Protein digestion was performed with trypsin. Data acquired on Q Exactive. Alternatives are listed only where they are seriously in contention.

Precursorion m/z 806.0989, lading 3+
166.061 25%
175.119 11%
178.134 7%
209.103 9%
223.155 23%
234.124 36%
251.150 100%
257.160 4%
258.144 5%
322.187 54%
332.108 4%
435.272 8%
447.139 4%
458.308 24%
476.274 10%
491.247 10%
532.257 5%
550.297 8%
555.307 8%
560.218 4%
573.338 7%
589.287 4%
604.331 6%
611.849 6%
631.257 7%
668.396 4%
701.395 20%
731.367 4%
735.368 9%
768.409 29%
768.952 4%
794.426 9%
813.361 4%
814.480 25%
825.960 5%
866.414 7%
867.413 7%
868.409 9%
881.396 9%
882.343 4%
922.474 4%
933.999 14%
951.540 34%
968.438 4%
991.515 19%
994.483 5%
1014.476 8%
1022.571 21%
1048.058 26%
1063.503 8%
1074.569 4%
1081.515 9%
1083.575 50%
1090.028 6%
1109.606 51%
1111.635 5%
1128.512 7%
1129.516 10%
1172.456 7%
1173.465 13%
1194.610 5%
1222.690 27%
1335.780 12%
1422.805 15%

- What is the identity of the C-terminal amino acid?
  R = arginine.

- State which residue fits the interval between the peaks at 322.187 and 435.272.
  The difference is 113.085, which corresponds to leucine or isoleucine (L/I), residue mass 113.084.

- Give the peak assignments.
  y1+ +R at 175.119; y4+ +ALV at 458.308; y5+ +D at 573.338; y6+ +Q at 701.395; y7+ +L at 814.480; y8+ +H at 951.540; y8++ at 476.274; y9+ +A at 1022.571; y10+ +S at 1109.606; y10++ at 555.307; y11+ +L at 1222.690; y11++ at 611.849; y12+ +L at 1335.780; y12++ at 668.396; y13+ +S at 1422.805; y15++ +DL at 825.960; y17++ +SE at 933.999; y18++ +D at 991.515; y19++ +L at 1048.058; y20++ +A at 1083.575; y21+++ +H at 768.409; b2+ +LH at 251.150; b3+ +A at 322.187; b4+ +L at 435.272; b5+ +D at 550.297; b8+ +SED at 881.396; b9+ +L at 994.483; b10+ +S at 1081.515; b11+ +L at 1194.610; b17++ at 922.474; y2-NH3+ at 257.160; y20-H2O++ at 1074.569; b10-H2O+ at 1063.503; b10-H2O++ at 532.257; a2+ at 223.155; int HA at 209.103; int DSE at 332.108; int DSED at 447.139

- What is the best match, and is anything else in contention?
  LHALDSEDLSLLSAHLQDALVR
Assignment confidence: 99%
Probably co-isolated: TPHDEWDYAGINFMMLSEQK/3 at m/z 804.69, with y4+ at 491.247; y5+ at 604.331; y6+ at 735.368; y7+ at 866.414